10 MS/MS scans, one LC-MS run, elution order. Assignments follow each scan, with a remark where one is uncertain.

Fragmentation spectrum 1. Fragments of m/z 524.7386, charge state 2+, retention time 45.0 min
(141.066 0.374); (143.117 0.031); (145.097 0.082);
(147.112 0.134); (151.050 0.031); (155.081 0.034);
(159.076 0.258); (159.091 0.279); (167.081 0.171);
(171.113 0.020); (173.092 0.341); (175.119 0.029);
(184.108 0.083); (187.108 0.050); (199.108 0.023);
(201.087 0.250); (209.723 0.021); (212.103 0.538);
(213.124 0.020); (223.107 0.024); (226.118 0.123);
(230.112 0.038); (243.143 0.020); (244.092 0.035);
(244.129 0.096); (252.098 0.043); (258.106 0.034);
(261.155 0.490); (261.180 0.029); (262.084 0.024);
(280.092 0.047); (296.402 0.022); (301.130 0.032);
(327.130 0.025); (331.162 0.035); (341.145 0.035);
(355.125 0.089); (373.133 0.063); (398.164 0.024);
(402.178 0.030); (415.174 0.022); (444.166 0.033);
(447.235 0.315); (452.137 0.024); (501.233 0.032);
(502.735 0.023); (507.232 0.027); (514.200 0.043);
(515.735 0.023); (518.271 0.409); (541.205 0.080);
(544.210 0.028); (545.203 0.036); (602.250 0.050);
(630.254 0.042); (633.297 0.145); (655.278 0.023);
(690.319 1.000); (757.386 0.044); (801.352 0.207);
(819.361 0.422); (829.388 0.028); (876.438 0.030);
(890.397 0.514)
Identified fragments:
147.112 → y1
261.155 → y2
447.235 → y3
518.271 → y4
633.297 → y5
690.319 → y6
819.361 → y7
890.397 → y8
159.076 → b2
230.112 → b3
243.143 → y2-18
244.129 → y2-17
801.352 → y7-18
141.066 → b2-18
212.103 → b3-18
341.145 → b4-18
398.164 → b5-18
515.735 → precursor-18(2+)
145.097 → internal-TA-28
155.081 → internal-TA-18
173.092 → internal-TA
201.087 → internal-AE
244.092 → internal-GDA
258.106 → internal-AEG
301.130 → internal-WN
373.133 → internal-AEGD
159.091 → imm. W
Shortlist:
1. GTAEGDAWNK	secure, 99%
Formula: C44H65N13O17
Mass error: +0.5 ppm
Matched intensity: 80%
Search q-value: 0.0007
Termini: one end was not made by the enzyme

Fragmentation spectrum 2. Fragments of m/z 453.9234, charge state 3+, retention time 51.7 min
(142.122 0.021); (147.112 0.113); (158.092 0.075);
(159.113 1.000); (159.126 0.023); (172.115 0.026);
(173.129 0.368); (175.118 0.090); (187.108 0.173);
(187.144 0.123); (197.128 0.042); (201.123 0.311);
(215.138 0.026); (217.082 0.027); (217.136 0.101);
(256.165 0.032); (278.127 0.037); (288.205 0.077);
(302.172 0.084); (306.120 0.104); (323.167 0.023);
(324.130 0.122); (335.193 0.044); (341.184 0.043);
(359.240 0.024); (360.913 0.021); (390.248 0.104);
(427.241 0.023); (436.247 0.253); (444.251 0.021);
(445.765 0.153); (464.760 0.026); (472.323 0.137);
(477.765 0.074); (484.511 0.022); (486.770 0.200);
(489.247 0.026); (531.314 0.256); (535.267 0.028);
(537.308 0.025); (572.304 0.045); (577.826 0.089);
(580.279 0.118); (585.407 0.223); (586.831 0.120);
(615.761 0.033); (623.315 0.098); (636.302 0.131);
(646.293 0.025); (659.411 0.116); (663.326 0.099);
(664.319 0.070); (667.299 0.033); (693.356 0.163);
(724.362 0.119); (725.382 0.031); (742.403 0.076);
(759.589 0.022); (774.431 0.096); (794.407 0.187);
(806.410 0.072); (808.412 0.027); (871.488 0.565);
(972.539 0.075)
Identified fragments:
147.112 → y1
335.193 → y3
531.314 → y5
659.411 → y6
774.431 → y7
871.488 → y8
436.247 → y8(2+)
972.539 → y9
486.770 → y9(2+)
586.831 → y11(2+)
187.108 → b2
427.241 → y8-18(2+)
477.765 → y9-18(2+)
577.826 → y11-18(2+)
159.113 → a2
173.129 → internal-SL-28
187.144 → internal-LT-28
197.128 → internal-PV
201.123 → internal-SL
215.138 → internal-LT
302.172 → internal-SLT
341.184 → internal-PDK
Shortlist:
1. SVSLTPDKPVSTK picked at isotope +1	secure, 99%
Formula: C59H103N15O21
Matched intensity: 59%
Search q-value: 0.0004

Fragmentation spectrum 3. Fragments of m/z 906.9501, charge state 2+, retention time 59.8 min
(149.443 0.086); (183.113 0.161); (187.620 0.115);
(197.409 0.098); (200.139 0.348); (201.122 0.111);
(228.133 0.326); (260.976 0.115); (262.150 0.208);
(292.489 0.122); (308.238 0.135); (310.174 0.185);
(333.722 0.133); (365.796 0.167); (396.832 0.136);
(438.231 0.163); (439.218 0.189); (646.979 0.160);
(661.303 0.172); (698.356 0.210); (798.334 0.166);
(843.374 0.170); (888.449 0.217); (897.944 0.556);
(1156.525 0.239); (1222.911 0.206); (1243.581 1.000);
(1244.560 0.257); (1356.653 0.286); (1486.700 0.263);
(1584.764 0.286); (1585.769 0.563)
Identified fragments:
262.150 → y2
698.356 → y6
1156.525 → y10
1243.581 → y11
1356.653 → y12
1584.764 → y14
228.133 → b2
310.174 → b3-17
438.231 → b4-18
439.218 → b4-17
200.139 → a2
897.944 → precursor-17(2+)
183.113 → internal-LS-18
201.122 → internal-LS
1585.769 → y14 isotope
Shortlist:
1. QVVELSDTNQGHEISR picked at isotope +1	probable, 90%
Formula: C74H122N24O29
Matched intensity: 64%
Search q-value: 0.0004

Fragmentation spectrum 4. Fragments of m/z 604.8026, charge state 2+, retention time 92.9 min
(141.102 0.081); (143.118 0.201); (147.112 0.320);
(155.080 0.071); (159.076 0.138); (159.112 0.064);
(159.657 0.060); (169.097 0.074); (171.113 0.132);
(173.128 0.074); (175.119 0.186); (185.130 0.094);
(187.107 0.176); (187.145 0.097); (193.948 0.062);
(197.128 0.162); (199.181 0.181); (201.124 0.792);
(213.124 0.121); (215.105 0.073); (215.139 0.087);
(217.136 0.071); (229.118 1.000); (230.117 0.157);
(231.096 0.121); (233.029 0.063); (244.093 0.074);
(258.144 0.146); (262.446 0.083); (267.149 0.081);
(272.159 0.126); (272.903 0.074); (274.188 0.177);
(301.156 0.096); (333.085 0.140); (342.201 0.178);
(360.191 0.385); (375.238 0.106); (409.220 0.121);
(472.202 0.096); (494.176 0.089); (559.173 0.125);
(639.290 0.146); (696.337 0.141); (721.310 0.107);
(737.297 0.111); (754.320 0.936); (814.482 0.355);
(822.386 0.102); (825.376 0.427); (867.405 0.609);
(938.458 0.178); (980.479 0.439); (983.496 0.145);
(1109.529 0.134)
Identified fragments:
147.112 → y1
639.290 → y5
754.320 → y6
867.405 → y7
980.479 → y8
1109.529 → y9
229.118 → b2
342.201 → b3
258.144 → y2-17
737.297 → y6-17
201.124 → a2
333.085 → internal-N[Deamidated]GC[Carbamidomethyl]
Shortlist:
1. VELLN[Deamidated]GC[Carbamidomethyl]FQK	secure, 99%
Formula: C53H85N13O17S
Mass error: -0.1 ppm
Matched intensity: 47%
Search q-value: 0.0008

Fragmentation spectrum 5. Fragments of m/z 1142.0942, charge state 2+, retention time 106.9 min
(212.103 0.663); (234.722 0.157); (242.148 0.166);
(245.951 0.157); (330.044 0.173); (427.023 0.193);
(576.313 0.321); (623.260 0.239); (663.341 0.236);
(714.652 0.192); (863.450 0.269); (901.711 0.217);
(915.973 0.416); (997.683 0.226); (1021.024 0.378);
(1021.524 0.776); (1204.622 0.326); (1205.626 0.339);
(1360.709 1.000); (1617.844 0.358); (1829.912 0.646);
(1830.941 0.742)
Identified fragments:
576.313 → y6
663.341 → y7
863.450 → y9
1204.622 → y12
1360.709 → y14
1617.844 → y17
1829.912 → y19
1021.024 → y21(2+)
242.148 → b2
212.103 → internal-PN
1021.524 → y21(2+) isotope
1205.626 → y12 isotope
Shortlist:
1. LQPNPDGSIGVNQVSLSGSISGR picked at isotope +1	probable, 90%
Formula: C95H160N30O35
Matched intensity: 67%
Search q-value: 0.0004

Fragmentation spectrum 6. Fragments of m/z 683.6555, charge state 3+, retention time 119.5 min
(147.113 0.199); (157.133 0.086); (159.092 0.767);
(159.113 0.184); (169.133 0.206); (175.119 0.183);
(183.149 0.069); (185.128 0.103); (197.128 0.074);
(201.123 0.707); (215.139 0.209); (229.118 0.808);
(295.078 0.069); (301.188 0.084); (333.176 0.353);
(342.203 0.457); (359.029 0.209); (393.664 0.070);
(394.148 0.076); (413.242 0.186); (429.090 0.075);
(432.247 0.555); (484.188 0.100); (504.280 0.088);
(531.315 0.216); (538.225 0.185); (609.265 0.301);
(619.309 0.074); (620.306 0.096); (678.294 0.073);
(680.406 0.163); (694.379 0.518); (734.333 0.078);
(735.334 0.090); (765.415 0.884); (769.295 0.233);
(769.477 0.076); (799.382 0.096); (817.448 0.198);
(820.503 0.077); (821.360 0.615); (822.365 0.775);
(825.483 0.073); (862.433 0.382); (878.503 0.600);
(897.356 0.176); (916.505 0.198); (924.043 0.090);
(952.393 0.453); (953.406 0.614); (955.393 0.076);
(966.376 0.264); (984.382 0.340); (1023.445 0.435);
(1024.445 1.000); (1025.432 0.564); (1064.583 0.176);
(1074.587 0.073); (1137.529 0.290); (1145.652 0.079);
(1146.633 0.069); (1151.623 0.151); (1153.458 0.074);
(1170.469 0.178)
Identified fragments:
147.113 → y1
333.176 → y3
432.247 → y4
531.315 → y5
694.379 → y6
765.415 → y7
878.503 → y8
1064.583 → y9
1151.623 → y10
538.225 → b5
609.265 → b6
769.295 → b7
897.356 → b8
984.382 → b9
1170.469 → b10
966.376 → b9-18
484.188 → b9-17(2+)
159.092 → imm. W
Shortlist:
1. VDHGEAC[Carbamidomethyl]QSWIAYVVGEK picked at isotope +1	secure, 99%
Formula: C90H134N24O29S
Matched intensity: 36%
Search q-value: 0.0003

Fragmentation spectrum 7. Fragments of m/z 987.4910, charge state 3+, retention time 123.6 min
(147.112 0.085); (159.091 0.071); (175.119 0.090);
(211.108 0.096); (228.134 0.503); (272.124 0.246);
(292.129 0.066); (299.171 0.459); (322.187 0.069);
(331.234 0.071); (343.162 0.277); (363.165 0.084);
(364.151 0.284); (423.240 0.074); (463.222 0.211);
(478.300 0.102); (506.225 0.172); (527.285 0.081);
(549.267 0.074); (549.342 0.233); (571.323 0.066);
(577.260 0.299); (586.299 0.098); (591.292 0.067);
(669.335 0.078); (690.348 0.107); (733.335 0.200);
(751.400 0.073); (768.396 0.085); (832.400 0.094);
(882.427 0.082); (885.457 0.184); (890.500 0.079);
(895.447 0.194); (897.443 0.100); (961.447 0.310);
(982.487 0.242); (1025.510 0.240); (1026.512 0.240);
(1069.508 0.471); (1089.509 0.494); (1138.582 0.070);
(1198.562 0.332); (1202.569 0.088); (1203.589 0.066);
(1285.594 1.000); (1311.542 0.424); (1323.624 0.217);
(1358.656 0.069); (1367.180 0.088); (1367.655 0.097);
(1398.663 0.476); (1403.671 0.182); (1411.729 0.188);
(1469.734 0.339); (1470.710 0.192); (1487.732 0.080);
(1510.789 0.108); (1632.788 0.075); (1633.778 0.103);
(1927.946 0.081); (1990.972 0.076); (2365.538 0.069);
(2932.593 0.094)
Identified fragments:
175.119 → y1
322.187 → y2
423.240 → y3
586.299 → y4
733.335 → y5
832.400 → y6
961.447 → y7
1089.509 → y8
1202.569 → y9
1403.671 → y11
1990.972 → y16
228.134 → b2
299.171 → b3
527.285 → b5
669.335 → y5-64
897.443 → y7-64
1025.510 → y8-64
211.108 → b2-17
364.151 → internal-EFS
1026.512 → y8-64 isotope
Shortlist:
1. VQALDEANKPLTEFSNIQEVM[Oxidation]YTFR picked at isotope +1	secure, 98%
Formula: C131H203N33O43S
Matched intensity: 33%
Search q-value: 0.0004

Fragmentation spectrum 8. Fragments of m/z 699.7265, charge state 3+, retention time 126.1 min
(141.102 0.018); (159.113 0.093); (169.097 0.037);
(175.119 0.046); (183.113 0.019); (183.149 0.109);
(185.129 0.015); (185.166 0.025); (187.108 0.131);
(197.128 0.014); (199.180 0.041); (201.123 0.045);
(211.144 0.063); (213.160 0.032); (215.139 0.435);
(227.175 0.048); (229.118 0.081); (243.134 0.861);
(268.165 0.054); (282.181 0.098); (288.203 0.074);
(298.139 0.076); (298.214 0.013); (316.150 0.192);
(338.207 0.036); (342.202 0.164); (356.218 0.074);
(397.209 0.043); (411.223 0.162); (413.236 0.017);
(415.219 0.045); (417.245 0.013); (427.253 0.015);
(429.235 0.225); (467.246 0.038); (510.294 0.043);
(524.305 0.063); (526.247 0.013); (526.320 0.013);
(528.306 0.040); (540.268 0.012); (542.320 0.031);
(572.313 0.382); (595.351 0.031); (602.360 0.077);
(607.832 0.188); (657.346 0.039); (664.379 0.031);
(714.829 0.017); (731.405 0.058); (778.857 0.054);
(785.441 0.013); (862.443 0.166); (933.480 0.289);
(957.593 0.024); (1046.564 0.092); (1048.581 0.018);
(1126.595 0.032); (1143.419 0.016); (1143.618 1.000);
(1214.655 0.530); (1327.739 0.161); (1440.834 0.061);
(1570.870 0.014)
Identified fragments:
175.119 → y1
288.203 → y2
417.245 → y3
602.360 → y4
731.405 → y5
862.443 → y6
933.480 → y7
467.246 → y7(2+)
1046.564 → y8
1143.618 → y9
572.313 → y9(2+)
1214.655 → y10
607.832 → y10(2+)
1327.739 → y11
664.379 → y11(2+)
1440.834 → y12
785.441 → y13(2+)
243.134 → b2
342.202 → b3
429.235 → b4
528.306 → b5
657.346 → b6
1126.595 → y9-17
411.223 → b4-18
510.294 → b5-18
215.139 → a2
141.102 → internal-AP-28
159.113 → internal-VS-28
169.097 → internal-AP
183.149 → internal-PI-28
185.129 → internal-IA
187.108 → internal-VS
199.180 → internal-LI-28
201.123 → internal-EV-28
211.144 → internal-PI
227.175 → internal-LI
229.118 → internal-EV
282.181 → internal-IAP
298.139 → internal-EVS-18
298.214 → internal-LIA
316.150 → internal-EVS
338.207 → internal-ELI-18
356.218 → internal-ELI
415.219 → internal-EVSV
427.253 → internal-ELIA
Shortlist:
1. IEVSVELIAPIAMEK[Carbamidomethyl]ELR	probable, 90%
Formula: C93H161N23O29S
Mass error: +1.2 ppm
Matched intensity: 93%
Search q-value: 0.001

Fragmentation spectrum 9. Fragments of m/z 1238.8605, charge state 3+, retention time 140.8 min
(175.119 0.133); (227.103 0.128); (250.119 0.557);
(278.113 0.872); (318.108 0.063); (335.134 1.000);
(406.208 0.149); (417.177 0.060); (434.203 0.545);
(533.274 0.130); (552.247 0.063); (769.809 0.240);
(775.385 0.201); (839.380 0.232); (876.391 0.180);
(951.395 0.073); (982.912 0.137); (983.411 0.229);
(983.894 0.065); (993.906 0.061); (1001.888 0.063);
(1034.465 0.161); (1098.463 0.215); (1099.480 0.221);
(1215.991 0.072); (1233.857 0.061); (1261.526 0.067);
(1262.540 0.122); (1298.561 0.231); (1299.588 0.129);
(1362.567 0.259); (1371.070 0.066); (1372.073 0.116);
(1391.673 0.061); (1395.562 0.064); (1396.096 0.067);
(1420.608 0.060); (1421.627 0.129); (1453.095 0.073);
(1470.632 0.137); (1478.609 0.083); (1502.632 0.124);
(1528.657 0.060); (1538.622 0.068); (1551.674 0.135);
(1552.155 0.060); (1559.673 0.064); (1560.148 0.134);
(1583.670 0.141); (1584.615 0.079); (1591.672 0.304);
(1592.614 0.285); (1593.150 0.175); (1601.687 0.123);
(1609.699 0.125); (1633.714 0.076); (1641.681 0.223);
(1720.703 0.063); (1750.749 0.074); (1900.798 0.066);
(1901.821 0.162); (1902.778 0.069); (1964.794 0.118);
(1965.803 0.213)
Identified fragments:
175.119 → y1
839.380 → y6
1098.463 → y9
1261.526 → y10
1362.567 → y11
1591.672 → y14
1964.794 → y17
982.912 → y17(2+)
1215.991 → y21(2+)
278.113 → b2
335.134 → b3
434.203 → b4
533.274 → b5
1538.622 → b13
1750.749 → b15
775.385 → y6-64
1034.465 → y9-64
1470.632 → y13-64
1720.703 → y15-18
1900.798 → y17-64
318.108 → b3-17
417.177 → b4-17
250.119 → a2
406.208 → a4
227.103 → internal-PE
983.411 → y17(2+) isotope
1965.803 → y17 isotope
Shortlist:
1. NYGVVYDVTSWTDVLPEFGGDTYGSDNFM[Oxidation]QQR with a calcium ion in place of two protons (+37.947 Da); the site is not settled	uncertain, 40%

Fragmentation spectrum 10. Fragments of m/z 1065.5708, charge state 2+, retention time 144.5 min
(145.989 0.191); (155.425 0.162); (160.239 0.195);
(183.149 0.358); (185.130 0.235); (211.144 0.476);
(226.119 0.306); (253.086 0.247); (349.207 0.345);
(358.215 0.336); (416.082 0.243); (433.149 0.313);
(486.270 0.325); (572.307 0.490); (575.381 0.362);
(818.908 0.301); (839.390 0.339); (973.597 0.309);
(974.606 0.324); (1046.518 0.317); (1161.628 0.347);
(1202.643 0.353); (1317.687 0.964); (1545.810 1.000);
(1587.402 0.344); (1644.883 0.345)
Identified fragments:
349.207 → y3
575.381 → y5
973.597 → y9
1202.643 → y11
1317.687 → y12
1545.810 → y14
1644.883 → y15
226.119 → b3
486.270 → b5
183.149 → internal-PL-28
211.144 → internal-PL
358.215 → internal-PLF
572.307 → internal-PLFVD
974.606 → y9 isotope
Shortlist:
1. GAPLFVDIDNN[Deamidated]GLLDILTTK	favoured, 80%
2. GAPLFVDIDN[Deamidated]NGLLDILTTK	outside chance, 10%
The fragments leave the site open.

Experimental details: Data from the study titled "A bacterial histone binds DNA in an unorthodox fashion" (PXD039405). Conditions of this sample: organism: Bdellovibrio bacteriovorus; material: cells; extract: whole cell extract; method: Q Exactive, HCD, 120 min gradient. Proteins were cut into peptides with trypsin. Fragmentation mode: HCD.